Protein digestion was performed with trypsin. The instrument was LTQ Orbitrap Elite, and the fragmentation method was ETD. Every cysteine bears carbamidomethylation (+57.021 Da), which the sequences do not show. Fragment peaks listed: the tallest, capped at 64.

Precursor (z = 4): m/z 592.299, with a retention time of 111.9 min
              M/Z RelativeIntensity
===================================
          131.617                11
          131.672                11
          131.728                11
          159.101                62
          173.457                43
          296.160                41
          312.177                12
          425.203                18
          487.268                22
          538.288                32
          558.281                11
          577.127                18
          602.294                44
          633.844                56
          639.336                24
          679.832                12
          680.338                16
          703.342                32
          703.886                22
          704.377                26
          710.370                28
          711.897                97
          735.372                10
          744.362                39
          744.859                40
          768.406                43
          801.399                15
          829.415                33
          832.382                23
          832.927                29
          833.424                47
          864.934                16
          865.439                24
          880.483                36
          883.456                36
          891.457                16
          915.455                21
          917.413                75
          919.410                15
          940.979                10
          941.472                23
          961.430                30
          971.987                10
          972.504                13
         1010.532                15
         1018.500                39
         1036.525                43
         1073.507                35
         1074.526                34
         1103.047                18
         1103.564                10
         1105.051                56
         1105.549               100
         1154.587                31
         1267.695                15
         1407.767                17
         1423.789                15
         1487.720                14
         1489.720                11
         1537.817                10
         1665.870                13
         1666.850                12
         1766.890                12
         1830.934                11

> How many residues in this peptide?
21 residues.

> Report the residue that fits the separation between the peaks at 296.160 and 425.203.
The gap comes to 129.043. The residue that fits is glutamate (E), residue mass 129.043.

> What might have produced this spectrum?
FAPGPDTEERLQELGATLEHR - 99%

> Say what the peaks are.
312.177 → y2
159.101 → z1
296.160 → z2
425.203 → z3
538.288 → z4
639.336 → z5
710.370 → z6
880.483 → z8
703.886 → z12^2
768.406 → z13^2
832.927 → z14^2
883.456 → z15^2
487.268 → c5
602.294 → c6
703.342 → c7
832.382 → c8
961.430 → c9
1487.720 → c13
744.362 → c13^2
829.415 → c15^2
864.934 → c16^2
915.455 → c17^2
1036.525 → c19^2
1105.051 → c20^2
1010.532 → z9+H
1407.767 → z12+H
1665.870 → z14+H
744.859 → c13^2 iso1
833.424 → z14^2 iso1
865.439 → c16^2 iso1
1105.549 → c20^2 iso1